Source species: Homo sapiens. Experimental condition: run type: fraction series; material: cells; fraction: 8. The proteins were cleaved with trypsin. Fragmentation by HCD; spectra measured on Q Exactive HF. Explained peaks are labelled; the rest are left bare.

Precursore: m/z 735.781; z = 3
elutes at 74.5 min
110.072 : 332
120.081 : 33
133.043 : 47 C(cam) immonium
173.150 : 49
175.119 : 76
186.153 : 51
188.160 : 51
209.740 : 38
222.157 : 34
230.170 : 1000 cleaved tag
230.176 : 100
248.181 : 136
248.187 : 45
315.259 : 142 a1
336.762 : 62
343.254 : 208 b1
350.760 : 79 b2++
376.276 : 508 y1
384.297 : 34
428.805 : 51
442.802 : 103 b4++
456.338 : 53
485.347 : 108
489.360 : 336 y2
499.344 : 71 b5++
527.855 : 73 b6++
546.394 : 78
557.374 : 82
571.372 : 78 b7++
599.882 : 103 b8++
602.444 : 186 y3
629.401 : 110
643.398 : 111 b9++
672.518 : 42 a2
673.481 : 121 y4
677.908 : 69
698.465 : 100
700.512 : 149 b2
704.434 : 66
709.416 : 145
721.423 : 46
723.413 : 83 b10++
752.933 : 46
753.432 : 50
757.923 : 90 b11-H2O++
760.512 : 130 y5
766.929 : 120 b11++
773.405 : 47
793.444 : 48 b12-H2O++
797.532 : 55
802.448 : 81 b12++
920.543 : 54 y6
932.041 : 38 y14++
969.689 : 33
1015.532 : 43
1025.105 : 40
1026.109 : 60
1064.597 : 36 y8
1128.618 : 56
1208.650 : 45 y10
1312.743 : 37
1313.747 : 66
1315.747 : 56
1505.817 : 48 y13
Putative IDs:
  [+229.1629]-IK[+229.1629]PSLGSGSC[+57.0215]SALIK[+229.1629] (0.99)
Modified residues: a TMT 6/10/11-plex tag on the N-terminus, a TMT 6/10/11-plex tag on K2, carbamidomethylation on C10 and a TMT 6/10/11-plex tag on K15; Cleavages seen: 13 of 14; Precursor neutral mass: 2204.321 Da; Order taken from the database: P3-S4
Apparently also in the isolation window: [+229.1629]-LILEVHQFSR, charge 2, m/z 735.94; its peaks: y1 175.119 | b2 456.338 | b4 698.465 | y6 773.405 | b5 797.532 | y8 1015.532 | y9 1128.618